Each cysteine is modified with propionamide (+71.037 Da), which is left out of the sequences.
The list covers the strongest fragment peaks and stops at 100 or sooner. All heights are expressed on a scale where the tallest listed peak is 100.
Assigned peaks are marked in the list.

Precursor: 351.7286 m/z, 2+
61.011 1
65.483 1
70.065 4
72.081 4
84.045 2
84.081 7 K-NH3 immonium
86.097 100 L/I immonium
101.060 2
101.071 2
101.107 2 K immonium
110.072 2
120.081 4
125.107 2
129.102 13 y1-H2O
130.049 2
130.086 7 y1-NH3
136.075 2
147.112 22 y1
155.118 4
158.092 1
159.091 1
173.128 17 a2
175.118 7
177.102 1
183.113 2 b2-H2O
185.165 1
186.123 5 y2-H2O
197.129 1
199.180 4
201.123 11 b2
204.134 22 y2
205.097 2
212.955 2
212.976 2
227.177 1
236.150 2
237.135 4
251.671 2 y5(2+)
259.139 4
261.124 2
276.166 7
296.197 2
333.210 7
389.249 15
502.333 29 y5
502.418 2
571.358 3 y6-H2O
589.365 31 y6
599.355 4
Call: LSGLKGK (prob. 0.80)
Observed mass: 701.443 Da

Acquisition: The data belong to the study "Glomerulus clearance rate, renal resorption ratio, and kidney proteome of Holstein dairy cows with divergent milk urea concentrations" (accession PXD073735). The sample was obtained from Bos taurus. Sample details: strain: German Holstein; material: kidney cortex and medulla; medium: total mixed ration, 15% crude protein. For digestion, trypsin was used. MS instrument: Q Exactive HF.